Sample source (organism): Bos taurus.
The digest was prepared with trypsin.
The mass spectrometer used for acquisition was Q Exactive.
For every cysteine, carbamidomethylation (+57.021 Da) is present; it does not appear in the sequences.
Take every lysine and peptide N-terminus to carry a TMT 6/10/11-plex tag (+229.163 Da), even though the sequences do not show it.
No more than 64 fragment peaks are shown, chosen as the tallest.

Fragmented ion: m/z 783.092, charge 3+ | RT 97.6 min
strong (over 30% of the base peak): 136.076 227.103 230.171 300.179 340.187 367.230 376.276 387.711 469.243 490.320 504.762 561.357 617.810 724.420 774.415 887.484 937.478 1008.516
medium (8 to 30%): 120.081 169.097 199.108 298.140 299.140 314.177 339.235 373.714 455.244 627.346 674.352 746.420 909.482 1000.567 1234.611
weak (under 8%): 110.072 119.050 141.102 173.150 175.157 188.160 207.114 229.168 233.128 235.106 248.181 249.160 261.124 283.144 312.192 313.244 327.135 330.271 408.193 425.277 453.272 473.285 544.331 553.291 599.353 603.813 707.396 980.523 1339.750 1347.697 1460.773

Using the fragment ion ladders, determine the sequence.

For the precursor at m/z 783.092 in charge state 3+, the neutral mass is 2346.254 Da.

The y ladder begins at 19.018 (water plus a proton) and is read from the C-terminus:
y1 376.276: +357.258 = K(+229.16)
y2 490.320: +114.044 = N
y3 561.357: +71.037 = A
y4 724.420: +163.063 = Y
y5 887.484: +163.064 = Y
y6 1000.567: +113.083 = L/I
y? 1339.750: +339.183 = an open gap
Gap from the last y ion to MH+: 1007.51 = an open gap

The b series goes from the N-terminus, and its starting value is a proton (1.007):
b1 367.230: +366.223 = H with the terminal +229.16
b3 627.346: +260.116 = tentatively L/I + M(+15.99), or P + Y, order unknown
b4 774.415: +147.069 = F
b5 937.478: +163.063 = Y
b6 1008.516: +71.038 = A
b8 1234.611: +226.095 = tentatively E + P, order unknown
b9 1347.697: +113.086 = L/I
b10 1460.773: +113.076 = L/I

That gives H<gap 260.116>FYA<gap 226.095>LLYYANK; these steps do not settle the rest. Leu and Ile weigh the same, so both are written L.

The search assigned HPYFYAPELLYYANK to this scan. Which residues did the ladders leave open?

PY weighs 260.116, for the gap of 260.116.
PE weighs 226.095, for the gap of 226.095.
Whole peptide: calculated 2346.245 Da, measured 2346.254.

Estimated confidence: near certain
Peak labels: 110.072 [imm(H)], 120.081 [imm(F)], 136.076 [imm(Y)], 141.102 [internal AP-CO], 169.097 [internal AP], 199.108 [internal PE-CO], 207.114 [internal YA-CO], 227.103 [internal PE], 230.171 [intact tag], 233.128 [internal PY-CO], 235.106 [internal YA], 261.124 [internal PY], 298.140 [internal APE], 299.140 [internal YY-CO], 314.177 [b3 2+], 327.135 [internal YY], 339.235 [a1], 340.187 [internal PEL], 367.230 [b1], 376.276 [y1], 387.711 [b4 2+], 408.193 [internal PYF], 453.272 [internal PELL], 469.243 [b5 2+], 490.320 [y2], 504.762 [b6 2+], 544.331 [y3-NH3], 553.291 [b7 2+], 561.357 [y3], 599.353 [a3], 617.810 [b8 2+], 627.346 [b3], 674.352 [b9 2+], 707.396 [y4-NH3], 724.420 [y4], 746.420 [a4], 774.415 [b4], 887.484 [y5], 909.482 [a5], 937.478 [b5], 980.523 [a6], 1000.567 [y6], 1008.516 [b6], 1234.611 [b8], 1339.750 [y9], 1347.697 [b9], 1460.773 [b10]